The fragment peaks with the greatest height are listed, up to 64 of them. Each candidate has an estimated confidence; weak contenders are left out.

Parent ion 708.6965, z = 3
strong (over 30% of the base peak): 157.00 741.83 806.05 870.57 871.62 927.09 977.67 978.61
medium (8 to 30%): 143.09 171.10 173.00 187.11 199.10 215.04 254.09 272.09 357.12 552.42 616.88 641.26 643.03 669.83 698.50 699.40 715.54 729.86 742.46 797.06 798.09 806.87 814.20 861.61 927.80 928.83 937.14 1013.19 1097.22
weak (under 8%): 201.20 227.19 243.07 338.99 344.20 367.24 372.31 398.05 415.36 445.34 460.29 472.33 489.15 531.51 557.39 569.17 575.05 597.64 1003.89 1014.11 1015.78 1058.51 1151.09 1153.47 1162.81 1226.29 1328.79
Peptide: VATLEQSYEALCELAATRR (confidence 99%)
Formula: C90H150N26O31S; Calculated monoisotopic mass: 2123.0681 Da; Error: -0.2 ppm; Intensity explained: 52%; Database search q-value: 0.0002; Protein match: Spectrin beta chain (Sptbn2, Q68FG2); Residues: 616-634; Stretches of unproven order: A10-E13, L14-R19
Explained peaks: a2 = 143.09, y1-H2O = 157.00, b2 = 171.10, b3-H2O = 254.09, b3 = 272.09, y6^2 = 344.20, b4-H2O = 367.24, y3-NH3 = 415.36, y10^2 = 552.42, y5-NH3 = 557.39, y11^2 = 616.88, y12^2 = 698.50, y13^2 = 741.83, y14-H2O^2 = 797.06, y14^2 = 806.05, y15-H2O^2 = 861.61, y15^2 = 870.57, y16^2 = 927.09, y17^2 = 977.67, y18^2 = 1013.19

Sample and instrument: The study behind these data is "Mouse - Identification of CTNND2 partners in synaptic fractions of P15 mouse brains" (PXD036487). Material from Mus musculus was analysed. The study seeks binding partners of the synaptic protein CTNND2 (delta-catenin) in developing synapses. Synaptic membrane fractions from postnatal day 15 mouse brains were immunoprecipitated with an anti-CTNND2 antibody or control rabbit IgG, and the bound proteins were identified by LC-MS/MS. Sample conditions: strain: Swiss; material: brain synaptic membrane fraction; time: postnatal day 15. Enzyme used for proteolysis: trypsin. Instrument used: Orbitrap Fusion. Fragmentation used: HCD. Low-resolution MS/MS; allow 0.5 m/z on fragment masses.